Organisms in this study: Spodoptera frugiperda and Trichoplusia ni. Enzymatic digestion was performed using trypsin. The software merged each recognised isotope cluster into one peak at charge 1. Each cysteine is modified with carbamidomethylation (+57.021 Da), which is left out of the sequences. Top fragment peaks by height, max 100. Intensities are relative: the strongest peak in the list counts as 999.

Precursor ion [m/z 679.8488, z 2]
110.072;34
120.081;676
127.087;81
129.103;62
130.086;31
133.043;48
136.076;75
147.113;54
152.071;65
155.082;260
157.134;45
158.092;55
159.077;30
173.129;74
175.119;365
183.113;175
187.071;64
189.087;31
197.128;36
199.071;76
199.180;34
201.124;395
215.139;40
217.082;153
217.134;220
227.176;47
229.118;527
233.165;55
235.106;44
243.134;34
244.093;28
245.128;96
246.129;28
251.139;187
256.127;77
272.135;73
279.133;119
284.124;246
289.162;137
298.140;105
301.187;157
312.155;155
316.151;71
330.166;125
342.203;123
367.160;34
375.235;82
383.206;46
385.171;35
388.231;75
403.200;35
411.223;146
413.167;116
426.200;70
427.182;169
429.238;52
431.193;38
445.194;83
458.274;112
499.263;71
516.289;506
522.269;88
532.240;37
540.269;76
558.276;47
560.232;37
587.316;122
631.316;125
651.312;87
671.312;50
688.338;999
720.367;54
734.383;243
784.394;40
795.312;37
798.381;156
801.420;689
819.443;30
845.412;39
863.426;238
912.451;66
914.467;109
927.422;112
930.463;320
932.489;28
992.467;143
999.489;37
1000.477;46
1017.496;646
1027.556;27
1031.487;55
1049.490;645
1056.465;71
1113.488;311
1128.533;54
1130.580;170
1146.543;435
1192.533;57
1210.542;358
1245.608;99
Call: LDLSEIGDQVNR (tentative, 50%); or LDLSELGDQVNR (tentative, 50%)
Observed mass: 1357.683 Da
Annotated peaks for the first candidate: 175.119 [y1 +R], 289.162 [y2 +N], 388.231 [y3 +V], 516.289 [y4 +Q], 631.316 [y5 +D], 688.338 [y6 +G], 801.420 [y7 +I], 930.463 [y8 +E], 1017.496 [y9 +S], 1130.580 [y10 +L], 1245.608 [y11 +D], 229.118 [b2 +LD], 342.203 [b3 +L], 429.238 [b4 +S], 558.276 [b5 +E], 158.092 [y1-NH3], 272.135 [y2-NH3], 499.263 [y4-NH3], 671.312 [y6-NH3], 784.394 [y7-NH3], 912.451 [y8-H2O], 999.489 [y9-H2O], 1000.477 [y9-NH3], 411.223 [b4-H2O], 540.269 [b5-H2O], 201.124 [a2], 189.087 [int(SE-CO)], 199.071 [int(SE-H2O)], 215.139 [int(EI-CO)], 217.082 [int(SE)], 243.134 [int(EI)], 244.093 [int(DQ)], 298.140 [int(DLS-H2O)], 312.155 [int(LSE-H2O)], 316.151 [int(DLS)], 330.166 [int(LSE)], 445.194 [int(DLSE)]